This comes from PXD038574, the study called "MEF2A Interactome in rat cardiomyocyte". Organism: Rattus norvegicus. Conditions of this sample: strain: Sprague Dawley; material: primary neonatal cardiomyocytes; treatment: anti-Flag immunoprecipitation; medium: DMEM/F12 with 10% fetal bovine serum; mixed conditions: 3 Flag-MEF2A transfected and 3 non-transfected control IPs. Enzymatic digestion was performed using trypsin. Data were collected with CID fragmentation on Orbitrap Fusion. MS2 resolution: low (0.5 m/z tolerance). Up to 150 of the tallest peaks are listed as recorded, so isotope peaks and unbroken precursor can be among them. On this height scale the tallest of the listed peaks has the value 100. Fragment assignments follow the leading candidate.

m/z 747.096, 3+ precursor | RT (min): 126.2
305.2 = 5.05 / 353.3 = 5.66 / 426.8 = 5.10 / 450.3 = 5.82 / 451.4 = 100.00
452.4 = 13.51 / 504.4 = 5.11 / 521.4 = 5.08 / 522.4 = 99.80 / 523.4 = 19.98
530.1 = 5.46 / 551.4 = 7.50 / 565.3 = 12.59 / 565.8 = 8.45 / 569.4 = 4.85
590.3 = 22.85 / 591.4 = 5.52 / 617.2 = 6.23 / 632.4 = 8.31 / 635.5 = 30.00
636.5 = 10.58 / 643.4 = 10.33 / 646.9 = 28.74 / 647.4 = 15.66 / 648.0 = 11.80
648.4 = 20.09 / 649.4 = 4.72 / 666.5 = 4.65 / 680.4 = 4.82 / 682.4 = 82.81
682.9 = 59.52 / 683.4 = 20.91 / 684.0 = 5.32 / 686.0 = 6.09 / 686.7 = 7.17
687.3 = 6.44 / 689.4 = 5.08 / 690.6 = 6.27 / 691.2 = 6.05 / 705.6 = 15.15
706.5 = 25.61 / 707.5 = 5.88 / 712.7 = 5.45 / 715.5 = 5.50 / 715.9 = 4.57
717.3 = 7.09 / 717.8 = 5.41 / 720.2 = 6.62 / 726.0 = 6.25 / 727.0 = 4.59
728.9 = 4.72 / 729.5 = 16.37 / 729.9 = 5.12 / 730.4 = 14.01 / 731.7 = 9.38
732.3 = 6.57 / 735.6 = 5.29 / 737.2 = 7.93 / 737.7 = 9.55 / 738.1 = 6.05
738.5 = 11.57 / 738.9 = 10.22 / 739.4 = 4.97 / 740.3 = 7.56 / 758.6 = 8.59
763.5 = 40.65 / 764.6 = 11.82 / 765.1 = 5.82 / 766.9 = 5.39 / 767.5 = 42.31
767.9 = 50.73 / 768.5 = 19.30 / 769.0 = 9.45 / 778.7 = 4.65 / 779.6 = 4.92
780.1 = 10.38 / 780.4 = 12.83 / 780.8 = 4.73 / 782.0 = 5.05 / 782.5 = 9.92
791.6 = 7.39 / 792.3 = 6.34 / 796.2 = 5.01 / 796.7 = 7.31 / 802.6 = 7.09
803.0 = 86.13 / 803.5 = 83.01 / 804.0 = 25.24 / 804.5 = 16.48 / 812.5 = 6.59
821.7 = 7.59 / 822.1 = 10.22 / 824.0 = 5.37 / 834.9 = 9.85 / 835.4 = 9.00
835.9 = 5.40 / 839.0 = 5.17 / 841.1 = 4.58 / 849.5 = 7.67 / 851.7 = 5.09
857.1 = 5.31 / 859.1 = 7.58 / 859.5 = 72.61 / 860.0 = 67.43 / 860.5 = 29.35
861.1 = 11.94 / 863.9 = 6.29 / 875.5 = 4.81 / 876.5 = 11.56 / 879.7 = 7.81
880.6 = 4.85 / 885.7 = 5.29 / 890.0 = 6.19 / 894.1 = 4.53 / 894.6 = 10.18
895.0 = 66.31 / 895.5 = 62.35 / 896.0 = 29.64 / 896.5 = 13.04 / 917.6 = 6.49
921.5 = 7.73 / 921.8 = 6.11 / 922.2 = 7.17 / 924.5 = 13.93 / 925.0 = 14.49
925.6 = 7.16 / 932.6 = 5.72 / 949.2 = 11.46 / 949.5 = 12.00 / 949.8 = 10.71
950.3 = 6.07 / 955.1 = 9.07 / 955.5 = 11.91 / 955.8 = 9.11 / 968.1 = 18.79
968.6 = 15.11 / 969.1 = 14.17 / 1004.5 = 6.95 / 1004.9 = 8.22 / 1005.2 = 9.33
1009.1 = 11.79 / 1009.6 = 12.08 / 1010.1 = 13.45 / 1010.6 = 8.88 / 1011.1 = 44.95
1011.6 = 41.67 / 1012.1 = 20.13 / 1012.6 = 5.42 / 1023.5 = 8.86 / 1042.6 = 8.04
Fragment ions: 451.4 is y1; 522.4 is y2; 635.5 is y3; 706.5 is y4; 763.5 is y5; 565.3 is b8(2+); 646.9 is b9(2+); 682.4 is b10(2+); 738.9 is b11(2+); 767.5 is b12(2+); 803.0 is b13(2+); 859.5 is b14(2+); 895.0 is b15(2+); 452.4 is y1 isotope; 523.4 is y2 isotope; 636.5 is y3 isotope; 707.5 is y4 isotope; 764.6 is y5 isotope
Candidate: [+304.2054]-GQNVQQVAYAIGALAK[+304.2054] (0.90)
PTMs: an iTRAQ 8-plex tag on the N-terminus and an iTRAQ 8-plex tag on K16; Formula: C86[13C]14H167N27[15N]2O28; Bond coverage: 8 of 15; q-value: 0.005; From protein: Myosin-7 (Myh7, P02564); Measured neutral mass: 2238.266 Da